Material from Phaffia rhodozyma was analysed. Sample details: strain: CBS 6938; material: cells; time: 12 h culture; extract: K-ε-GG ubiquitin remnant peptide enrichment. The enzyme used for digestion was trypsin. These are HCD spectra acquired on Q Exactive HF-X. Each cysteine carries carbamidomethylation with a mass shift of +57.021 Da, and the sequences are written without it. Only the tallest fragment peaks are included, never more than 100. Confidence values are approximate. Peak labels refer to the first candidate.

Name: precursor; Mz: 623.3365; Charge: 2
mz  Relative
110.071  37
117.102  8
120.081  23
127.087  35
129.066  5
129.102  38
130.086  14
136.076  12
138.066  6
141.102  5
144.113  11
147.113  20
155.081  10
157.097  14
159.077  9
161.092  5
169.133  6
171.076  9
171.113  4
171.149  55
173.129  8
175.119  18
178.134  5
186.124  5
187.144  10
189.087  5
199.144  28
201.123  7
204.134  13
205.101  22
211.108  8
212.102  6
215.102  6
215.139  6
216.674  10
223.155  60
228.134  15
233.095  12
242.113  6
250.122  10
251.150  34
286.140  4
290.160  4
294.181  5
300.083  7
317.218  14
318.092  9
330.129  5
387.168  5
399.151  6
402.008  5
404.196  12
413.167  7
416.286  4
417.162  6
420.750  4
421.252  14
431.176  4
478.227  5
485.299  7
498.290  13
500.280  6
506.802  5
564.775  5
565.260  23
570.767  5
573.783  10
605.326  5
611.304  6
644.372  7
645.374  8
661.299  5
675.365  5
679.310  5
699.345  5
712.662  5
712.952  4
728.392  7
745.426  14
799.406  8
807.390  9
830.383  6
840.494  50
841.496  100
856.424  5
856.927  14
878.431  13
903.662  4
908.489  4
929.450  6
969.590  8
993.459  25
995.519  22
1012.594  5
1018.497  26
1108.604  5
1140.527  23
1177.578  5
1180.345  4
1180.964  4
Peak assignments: y1 147.113 | y2 204.134 | y3 317.218 | y4 416.286 | y7 745.426 | y8 908.489 | y9 995.519 | y10 1108.604 | b2 251.150 | b6 699.345 | b7 830.383 | b8 929.450 | y1-H2O 129.102 | y1-NH3 130.086 | y2-H2O 186.124 | a2 223.155 | imm. H 110.071 | imm. Y 136.076
Likeliest peptide: HISYPTMVLGK
Match confidence: 99%
Not ruled out: none
PTMs: none | Chemical formula: C57H92N14O15S | Theoretical neutral mass: 1244.6587 Da | Bond coverage: 9 of 10 | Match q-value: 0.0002 | From protein: UDP-galactose transporter homolog 1 (A0A0F7SNF5) | Protein positions: 115-125 | Species: Phaffia rhodozyma | Neutral mass: 1244.658 Da